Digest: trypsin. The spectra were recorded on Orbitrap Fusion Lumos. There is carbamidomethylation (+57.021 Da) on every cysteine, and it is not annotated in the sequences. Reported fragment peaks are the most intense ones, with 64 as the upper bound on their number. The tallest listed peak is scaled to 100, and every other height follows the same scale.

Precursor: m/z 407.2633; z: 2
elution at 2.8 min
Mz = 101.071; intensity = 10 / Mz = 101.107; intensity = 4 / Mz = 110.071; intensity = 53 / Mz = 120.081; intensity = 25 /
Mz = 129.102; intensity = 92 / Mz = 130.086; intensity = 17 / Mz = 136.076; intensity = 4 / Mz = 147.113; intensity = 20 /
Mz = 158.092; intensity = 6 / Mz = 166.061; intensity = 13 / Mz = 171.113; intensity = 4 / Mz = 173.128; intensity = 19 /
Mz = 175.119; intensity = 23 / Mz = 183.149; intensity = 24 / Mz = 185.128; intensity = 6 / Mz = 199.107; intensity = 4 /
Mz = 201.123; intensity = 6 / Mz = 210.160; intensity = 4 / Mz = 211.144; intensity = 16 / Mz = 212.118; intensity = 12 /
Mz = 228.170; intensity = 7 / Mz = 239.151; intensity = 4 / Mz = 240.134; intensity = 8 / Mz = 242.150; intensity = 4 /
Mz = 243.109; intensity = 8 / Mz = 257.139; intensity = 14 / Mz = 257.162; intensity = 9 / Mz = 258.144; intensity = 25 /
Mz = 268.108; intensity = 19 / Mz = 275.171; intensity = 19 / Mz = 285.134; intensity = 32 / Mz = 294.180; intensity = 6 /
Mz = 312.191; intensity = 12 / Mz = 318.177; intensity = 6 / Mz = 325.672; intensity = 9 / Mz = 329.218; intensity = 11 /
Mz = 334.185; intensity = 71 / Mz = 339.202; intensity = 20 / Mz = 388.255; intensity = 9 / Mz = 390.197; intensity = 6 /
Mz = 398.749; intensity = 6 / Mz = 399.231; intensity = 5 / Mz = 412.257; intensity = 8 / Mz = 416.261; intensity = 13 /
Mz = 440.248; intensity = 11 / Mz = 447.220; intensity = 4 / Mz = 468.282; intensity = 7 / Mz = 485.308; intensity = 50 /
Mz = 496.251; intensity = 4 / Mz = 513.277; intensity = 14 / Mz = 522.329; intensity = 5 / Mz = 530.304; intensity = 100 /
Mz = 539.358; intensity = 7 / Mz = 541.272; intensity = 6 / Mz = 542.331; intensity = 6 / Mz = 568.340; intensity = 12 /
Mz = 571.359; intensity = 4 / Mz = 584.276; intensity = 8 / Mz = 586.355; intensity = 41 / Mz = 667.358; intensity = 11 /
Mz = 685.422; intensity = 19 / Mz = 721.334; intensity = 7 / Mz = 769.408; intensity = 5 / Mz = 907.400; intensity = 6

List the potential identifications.
KVTPLQK
Match confidence: near certain

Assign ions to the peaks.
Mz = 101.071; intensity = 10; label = Q immonium / Mz = 101.107; intensity = 4; label = a1 / Mz = 110.071; intensity = 53; label = ? / Mz = 120.081; intensity = 25; label = ? /
Mz = 129.102; intensity = 92; label = y1-H2O / Mz = 130.086; intensity = 17; label = y1-NH3 / Mz = 136.076; intensity = 4; label = ? / Mz = 147.113; intensity = 20; label = y1 /
Mz = 158.092; intensity = 6; label = ? / Mz = 166.061; intensity = 13; label = ? / Mz = 171.113; intensity = 4; label = ? / Mz = 173.128; intensity = 19; label = ? /
Mz = 175.119; intensity = 23; label = ? / Mz = 183.149; intensity = 24; label = ? / Mz = 185.128; intensity = 6; label = ? / Mz = 199.107; intensity = 4; label = ? /
Mz = 201.123; intensity = 6; label = ? / Mz = 210.160; intensity = 4; label = b2-H2O / Mz = 211.144; intensity = 16; label = b2-NH3 / Mz = 212.118; intensity = 12; label = ? /
Mz = 228.170; intensity = 7; label = b2 / Mz = 239.151; intensity = 4; label = ? / Mz = 240.134; intensity = 8; label = ? / Mz = 242.150; intensity = 4; label = ? /
Mz = 243.109; intensity = 8; label = ? / Mz = 257.139; intensity = 14; label = ? / Mz = 257.162; intensity = 9; label = y2-H2O / Mz = 258.144; intensity = 25; label = y2-NH3 /
Mz = 268.108; intensity = 19; label = ? / Mz = 275.171; intensity = 19; label = y2 / Mz = 285.134; intensity = 32; label = ? / Mz = 294.180; intensity = 6; label = ? /
Mz = 312.191; intensity = 12; label = b3-NH3 / Mz = 318.177; intensity = 6; label = ? / Mz = 325.672; intensity = 9; label = ? / Mz = 329.218; intensity = 11; label = b3 /
Mz = 334.185; intensity = 71; label = ? / Mz = 339.202; intensity = 20; label = PLQ internal / Mz = 388.255; intensity = 9; label = y3 / Mz = 390.197; intensity = 6; label = ? /
Mz = 398.749; intensity = 6; label = p-NH3(2+) / Mz = 399.231; intensity = 5; label = ? / Mz = 412.257; intensity = 8; label = ? / Mz = 416.261; intensity = 13; label = ? /
Mz = 440.248; intensity = 11; label = TPLQ internal / Mz = 447.220; intensity = 4; label = ? / Mz = 468.282; intensity = 7; label = y4-NH3 / Mz = 485.308; intensity = 50; label = y4 /
Mz = 496.251; intensity = 4; label = ? / Mz = 513.277; intensity = 14; label = ? / Mz = 522.329; intensity = 5; label = b5-NH3 / Mz = 530.304; intensity = 100; label = ? /
Mz = 539.358; intensity = 7; label = b5 / Mz = 541.272; intensity = 6; label = ? / Mz = 542.331; intensity = 6; label = ? / Mz = 568.340; intensity = 12; label = y5-H2O /
Mz = 571.359; intensity = 4; label = ? / Mz = 584.276; intensity = 8; label = ? / Mz = 586.355; intensity = 41; label = y5 / Mz = 667.358; intensity = 11; label = ? /
Mz = 685.422; intensity = 19; label = y6 / Mz = 721.334; intensity = 7; label = ? / Mz = 769.408; intensity = 5; label = ? / Mz = 907.400; intensity = 6; label = ?

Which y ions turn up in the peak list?
y1, y2, y3, y4, y5 and y6.